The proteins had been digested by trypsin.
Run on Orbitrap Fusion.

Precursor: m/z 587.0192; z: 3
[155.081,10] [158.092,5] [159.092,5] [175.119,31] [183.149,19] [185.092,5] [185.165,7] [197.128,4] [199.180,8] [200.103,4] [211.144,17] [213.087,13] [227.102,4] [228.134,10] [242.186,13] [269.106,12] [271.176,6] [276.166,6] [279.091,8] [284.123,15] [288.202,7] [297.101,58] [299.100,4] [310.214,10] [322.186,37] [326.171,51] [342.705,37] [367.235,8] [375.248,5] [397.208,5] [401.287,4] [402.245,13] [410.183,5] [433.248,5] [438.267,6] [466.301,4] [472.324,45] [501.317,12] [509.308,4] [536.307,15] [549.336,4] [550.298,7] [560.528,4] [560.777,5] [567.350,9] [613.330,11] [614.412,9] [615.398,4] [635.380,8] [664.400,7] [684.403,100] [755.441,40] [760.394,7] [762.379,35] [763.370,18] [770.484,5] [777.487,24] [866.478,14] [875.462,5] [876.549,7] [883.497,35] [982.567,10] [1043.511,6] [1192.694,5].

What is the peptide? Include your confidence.
1. LKPLDPLVQAPDALLR, probability 0.99

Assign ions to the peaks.
* 158.092 = y(1)-NH3
* 175.119 = y(1)
* 183.149 = internal PL-CO
* 185.092 = internal DP-CO
* 200.103 = internal QA
* 211.144 = internal PL
* 213.087 = internal DP
* 228.134 = internal VQ
* 242.186 = b(2)
* 271.176 = y(2)-NH3
* 284.123 = internal APD
* 288.202 = y(2)
* 310.214 = internal PLV
* 326.171 = internal PLD
* 342.705 = y(6) 2+
* 397.208 = internal PDAL
* 401.287 = y(3)
* 433.248 = y(8)-H2O 2+
* 438.267 = internal PLVQ
* 472.324 = y(4)
* 509.308 = internal PLVQA
* 536.307 = internal PLDPL
* 549.336 = b(5)-H2O
* 567.350 = b(5)
* 635.380 = internal PLDPLV
* 664.400 = b(6)
* 684.403 = y(6)
* 755.441 = y(7)
* 777.487 = b(7)
* 866.478 = y(8)-NH3
* 876.549 = b(8)
* 883.497 = y(8)
* 982.567 = y(9)
* 1192.694 = y(11)
Probable co-eluting peptide: LRDIDFPEGVLVGAVR/3 at m/z 586.00, with y(4) 402.245, y(5) 501.317, b(5) 613.330, b(6) 760.394, y(8) 770.484, b(9) 1043.511